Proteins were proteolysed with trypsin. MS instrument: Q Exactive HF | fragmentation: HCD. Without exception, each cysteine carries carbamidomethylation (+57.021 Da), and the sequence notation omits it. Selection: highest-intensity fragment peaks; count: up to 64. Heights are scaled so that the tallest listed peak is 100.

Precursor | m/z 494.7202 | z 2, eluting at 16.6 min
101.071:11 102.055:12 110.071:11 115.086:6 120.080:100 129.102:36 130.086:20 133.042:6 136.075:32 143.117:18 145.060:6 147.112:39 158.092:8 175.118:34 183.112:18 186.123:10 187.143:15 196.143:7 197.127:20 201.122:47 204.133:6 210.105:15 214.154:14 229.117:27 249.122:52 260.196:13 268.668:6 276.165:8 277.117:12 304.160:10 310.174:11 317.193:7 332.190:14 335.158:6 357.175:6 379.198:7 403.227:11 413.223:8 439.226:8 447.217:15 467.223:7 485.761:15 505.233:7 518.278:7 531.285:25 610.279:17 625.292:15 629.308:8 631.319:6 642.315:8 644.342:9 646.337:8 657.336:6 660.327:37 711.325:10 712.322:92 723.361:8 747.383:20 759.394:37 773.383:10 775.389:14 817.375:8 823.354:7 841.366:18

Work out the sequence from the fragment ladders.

The neutral mass of the precursor (m/z 494.7202, 2+) is 987.426 Da.

For the y series, read from the C-terminus and start from water plus a proton (19.018):
y1 175.118: +156.100 = R
y2 276.165: +101.047 = T
y3 439.226: +163.061 = Y
y(n) 625.292: +186.066 = a gap, perhaps W, or A + D, or E + G
y(n) 712.322: +87.030 = S
y(n) 841.366: +129.044 = E
MH+ exceeds the last y ion by 147.07, corresponding to F

So far the sequence reads FES<186.066>YTR, with masses in place of the unread parts.

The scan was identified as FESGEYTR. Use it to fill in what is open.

186.066 = GE (calculated 186.064)
Peptide mass: 987.430 Da (calculated).

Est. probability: 99%
Marked peaks: 102.055: imm E, 120.080: imm F, 136.075: imm Y, 158.092: y1-NH3, 175.118: y1, 249.122: a2, 276.165: y2, 277.117: b2, 439.226: y3, 625.292: y5, 712.322: y6, 823.354: y7-H2O, 841.366: y7